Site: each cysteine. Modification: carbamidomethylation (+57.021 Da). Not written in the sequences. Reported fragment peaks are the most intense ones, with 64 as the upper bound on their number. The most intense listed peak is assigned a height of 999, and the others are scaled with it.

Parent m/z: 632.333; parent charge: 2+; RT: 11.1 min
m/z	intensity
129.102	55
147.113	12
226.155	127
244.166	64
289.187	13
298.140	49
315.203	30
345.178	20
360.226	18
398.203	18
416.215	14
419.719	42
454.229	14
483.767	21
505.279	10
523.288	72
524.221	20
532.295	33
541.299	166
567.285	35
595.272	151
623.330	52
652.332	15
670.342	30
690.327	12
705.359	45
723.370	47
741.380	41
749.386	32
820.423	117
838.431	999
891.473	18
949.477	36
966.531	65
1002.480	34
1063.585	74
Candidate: EAPKPAEPEAPK [0.99]
Chemical formula: C56H90N14O19 | Calculated mass: 1262.6507 Da | Bonds covered: 10 of 11 | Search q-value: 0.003
Fragment matches: 129.102 is y1-H2O, 147.113 is y1, 226.155 is y2-H2O, 244.166 is y2, 298.140 is b3, 315.203 is y3, 419.719 is y8++, 483.767 is y9++, 505.279 is b5-H2O, 523.288 is b5, 532.295 is y10++, 541.299 is y5, 595.272 is internal PAEPEA, 623.330 is parent-H2O++, 652.332 is y6-H2O, 670.342 is y6, 705.359 is b7-H2O, 723.370 is b7, 741.380 is y7, 820.423 is b8, 838.431 is y8, 966.531 is y9, 1063.585 is y10

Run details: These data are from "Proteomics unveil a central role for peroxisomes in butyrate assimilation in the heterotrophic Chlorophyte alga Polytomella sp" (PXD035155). The sample was taken from Polytomella sp. SAG 198.80. Recorded for this sample: strain: SAG 198.80; material: cells; medium: HBP medium with butyrate (1 gC/L); time: exponential growth phase. Protease used: trypsin. Run on Q Exactive HF.